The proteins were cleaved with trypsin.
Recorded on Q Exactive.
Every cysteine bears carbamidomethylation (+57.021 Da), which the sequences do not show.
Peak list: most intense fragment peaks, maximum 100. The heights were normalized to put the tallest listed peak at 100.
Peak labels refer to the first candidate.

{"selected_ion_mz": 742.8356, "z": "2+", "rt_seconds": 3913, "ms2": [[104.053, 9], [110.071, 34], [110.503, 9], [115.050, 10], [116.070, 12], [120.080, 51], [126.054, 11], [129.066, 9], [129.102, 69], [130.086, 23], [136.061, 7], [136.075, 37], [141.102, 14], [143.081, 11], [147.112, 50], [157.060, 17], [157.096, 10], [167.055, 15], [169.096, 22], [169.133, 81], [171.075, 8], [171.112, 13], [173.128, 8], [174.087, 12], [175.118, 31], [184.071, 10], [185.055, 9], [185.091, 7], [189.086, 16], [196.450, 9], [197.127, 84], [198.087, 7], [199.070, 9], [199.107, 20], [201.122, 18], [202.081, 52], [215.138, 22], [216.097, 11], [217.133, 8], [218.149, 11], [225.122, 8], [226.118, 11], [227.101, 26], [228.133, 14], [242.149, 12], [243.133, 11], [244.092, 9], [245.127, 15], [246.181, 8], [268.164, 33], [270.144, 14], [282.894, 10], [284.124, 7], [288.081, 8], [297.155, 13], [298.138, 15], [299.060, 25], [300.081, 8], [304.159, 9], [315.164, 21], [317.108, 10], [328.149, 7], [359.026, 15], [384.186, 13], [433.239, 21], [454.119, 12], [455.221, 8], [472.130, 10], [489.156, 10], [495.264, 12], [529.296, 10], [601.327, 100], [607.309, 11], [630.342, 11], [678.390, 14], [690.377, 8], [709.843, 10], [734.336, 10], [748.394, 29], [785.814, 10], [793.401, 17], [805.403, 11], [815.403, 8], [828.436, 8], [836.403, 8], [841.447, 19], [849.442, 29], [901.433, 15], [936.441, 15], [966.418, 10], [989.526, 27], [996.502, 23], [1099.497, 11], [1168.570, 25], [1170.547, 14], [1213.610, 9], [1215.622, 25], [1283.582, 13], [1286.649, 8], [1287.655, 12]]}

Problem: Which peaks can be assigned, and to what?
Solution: 147.112 y(1); 218.149 y(2); 433.239 y(4); 601.327 y(6); 748.394 y(7); 849.442 y(8); 996.502 y(9); 1283.582 y(12); 202.081 b(2); 317.108 b(3); 489.156 b(5); 129.102 y(1)-H2O; 130.086 y(1)-NH3; 201.122 y(2)-NH3; 184.071 b(2)-H2O; 185.055 b(2)-NH3; 300.081 b(3)-NH3; 472.130 b(5)-NH3; 174.087 a(2); 288.081 internal DGD; 384.186 internal PASQ; 455.221 internal PASQA; 120.080 imm(F)

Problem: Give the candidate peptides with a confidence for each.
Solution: SNDGDFTFPASQAK 99%

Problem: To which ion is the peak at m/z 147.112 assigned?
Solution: The peak at m/z 147.112 belongs to y(1), i.e. the last residue (K), charge 1+.

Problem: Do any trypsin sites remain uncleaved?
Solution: None.

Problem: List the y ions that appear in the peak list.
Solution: y1, y2, y4, y6, y7, y8, y9 and y12.

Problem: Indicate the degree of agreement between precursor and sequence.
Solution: With a calculated m/z of 742.8362, the error comes to -0.9 ppm.